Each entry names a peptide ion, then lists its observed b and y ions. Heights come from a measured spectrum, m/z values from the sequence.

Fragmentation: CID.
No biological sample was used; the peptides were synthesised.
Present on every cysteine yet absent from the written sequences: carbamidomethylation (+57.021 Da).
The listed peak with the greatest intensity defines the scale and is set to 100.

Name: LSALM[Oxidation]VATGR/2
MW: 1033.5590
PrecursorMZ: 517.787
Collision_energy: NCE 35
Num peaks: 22
175.119 3 y1+
201.123 10 b2+
232.140 22 y2+
252.150 1 y5++
272.160 18 b3+
325.668 10 y6++
333.188 65 y3+
382.210 15 y7++
385.245 18 b4+
404.225 83 y4+
417.729 43 y8++
461.245 18 y9++
503.294 69 y5+
532.280 14 b5+
631.348 27 b6+
650.329 100 y6+
702.385 30 b7+
763.413 36 y7+
803.433 9 b8+
834.450 44 y8+
860.455 3 b9+
921.482 13 y9+

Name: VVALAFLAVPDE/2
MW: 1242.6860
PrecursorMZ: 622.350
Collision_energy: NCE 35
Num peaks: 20
199.144 1 b2+
263.087 4 y2+
270.181 1 b3+
360.140 97 y3+
383.265 1 b4+
454.302 7 b5+
459.209 20 y4+
530.246 9 y5+
601.371 59 b6+
643.330 71 y6+
714.455 12 b7+
785.492 25 b8+
790.398 12 y7+
861.435 4 y8+
884.560 100 b9+
974.519 1 y9+
981.613 1 b10+
1045.556 1 y10+
1096.640 1 b11+
1144.625 1 y11+

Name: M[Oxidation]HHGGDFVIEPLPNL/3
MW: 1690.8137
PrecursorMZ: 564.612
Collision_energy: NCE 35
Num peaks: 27
246.145 2 y2+
285.102 1 b2+
326.119 7 b6++
343.198 51 y3+
399.653 1 b7++
422.160 1 b3+
449.187 13 b8++
479.182 1 b4+
505.729 11 b9++
536.203 2 b5+
553.334 7 y5+
570.251 5 b10++
618.777 6 b11++
651.230 1 b6+
675.319 100 b12++
682.377 3 y6+
704.367 1 y13++
723.845 7 b13++
780.867 51 b14++
795.461 3 y7+
798.299 1 b7+
894.529 1 y8+
897.367 4 b8+
1010.451 2 b9+
1041.598 1 y9+
1139.494 2 b10+
1349.631 1 b12+

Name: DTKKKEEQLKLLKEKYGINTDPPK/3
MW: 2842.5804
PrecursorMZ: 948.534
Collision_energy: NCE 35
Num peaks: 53
301.187 1 b5++
341.218 17 y3+
345.177 1 b3+
421.224 1 y8++
456.245 1 y4+
473.272 1 b4+
502.756 1 y9++
557.293 1 y5+
601.367 1 b5+
614.848 1 b10++
631.325 1 y11++
671.336 1 y6+
671.390 1 b11++
695.372 1 y12++
727.932 4 b12++
730.409 1 b6+
751.914 1 y13++
784.420 1 y7+
791.980 3 b13++
808.456 1 y14++
841.441 3 y8+
856.501 3 b14++
859.452 1 b7+
872.504 1 y15++
920.549 6 b15++
929.046 1 y16++
987.511 1 b8+
993.075 3 y17++
1002.080 2 b16++
1004.505 4 y9+
1030.591 1 b17++
1057.596 2 y18++
1087.133 2 b18++
1100.595 1 b9+
1122.118 2 y19++
1132.600 2 y10+
1144.155 2 b19++
1186.165 4 y20++
1194.678 8 b20++
1228.690 1 b10+
1252.192 100 b21++
1261.642 3 y11+
1300.718 2 b22++
1314.260 1 y22++
1341.774 1 b11+
1389.737 1 y12+
1454.858 1 b12+
1502.821 1 y13+
1582.953 1 b13+
1615.905 1 y14+
1711.995 1 b14+
1744.000 1 y15+
1840.090 1 b15+